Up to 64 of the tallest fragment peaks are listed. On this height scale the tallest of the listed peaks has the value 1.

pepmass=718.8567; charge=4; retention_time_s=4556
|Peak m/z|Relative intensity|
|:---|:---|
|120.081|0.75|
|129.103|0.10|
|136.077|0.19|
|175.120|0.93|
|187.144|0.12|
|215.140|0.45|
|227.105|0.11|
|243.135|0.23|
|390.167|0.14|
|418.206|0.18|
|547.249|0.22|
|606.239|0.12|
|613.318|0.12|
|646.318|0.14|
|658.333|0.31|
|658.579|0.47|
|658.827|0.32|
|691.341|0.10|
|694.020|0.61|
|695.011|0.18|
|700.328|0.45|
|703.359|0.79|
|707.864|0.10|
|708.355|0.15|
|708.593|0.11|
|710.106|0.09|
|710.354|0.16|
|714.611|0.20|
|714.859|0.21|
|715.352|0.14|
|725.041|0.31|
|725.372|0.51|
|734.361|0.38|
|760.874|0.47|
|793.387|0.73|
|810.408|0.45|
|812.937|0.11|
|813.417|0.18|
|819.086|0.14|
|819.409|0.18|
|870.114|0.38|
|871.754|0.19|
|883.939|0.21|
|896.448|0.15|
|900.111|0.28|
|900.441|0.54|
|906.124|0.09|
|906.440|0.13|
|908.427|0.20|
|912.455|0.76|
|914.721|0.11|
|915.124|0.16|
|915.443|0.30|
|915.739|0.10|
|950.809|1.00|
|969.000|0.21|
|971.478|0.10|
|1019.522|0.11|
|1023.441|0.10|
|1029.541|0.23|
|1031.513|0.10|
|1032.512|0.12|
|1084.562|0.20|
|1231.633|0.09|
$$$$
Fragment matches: none
Proposed peptide: none found
Observed mass: 2871.398 Da

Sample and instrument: enzyme=trypsin. The experiment used HCD for fragmentation.